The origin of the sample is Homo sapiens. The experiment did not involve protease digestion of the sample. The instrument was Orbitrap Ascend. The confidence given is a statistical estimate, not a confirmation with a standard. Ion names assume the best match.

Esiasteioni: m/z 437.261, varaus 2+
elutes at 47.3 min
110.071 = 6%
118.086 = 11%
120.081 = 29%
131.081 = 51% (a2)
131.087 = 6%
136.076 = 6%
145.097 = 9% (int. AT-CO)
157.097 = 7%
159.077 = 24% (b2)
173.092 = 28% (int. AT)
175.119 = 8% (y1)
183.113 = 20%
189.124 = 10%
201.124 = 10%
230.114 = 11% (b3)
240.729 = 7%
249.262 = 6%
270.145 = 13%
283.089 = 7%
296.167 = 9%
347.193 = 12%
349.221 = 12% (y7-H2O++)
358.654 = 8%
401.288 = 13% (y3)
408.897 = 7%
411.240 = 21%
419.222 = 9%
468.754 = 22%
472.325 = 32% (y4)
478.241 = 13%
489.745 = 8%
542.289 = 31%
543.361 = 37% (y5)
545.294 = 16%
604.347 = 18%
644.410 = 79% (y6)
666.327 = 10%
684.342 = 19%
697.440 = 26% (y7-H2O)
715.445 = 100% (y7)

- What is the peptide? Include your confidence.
  SAATAALLR (99%)

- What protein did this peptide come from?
  Membrane progestin receptor beta (PAQR8, Q8TEZ7), residues 334 to 342.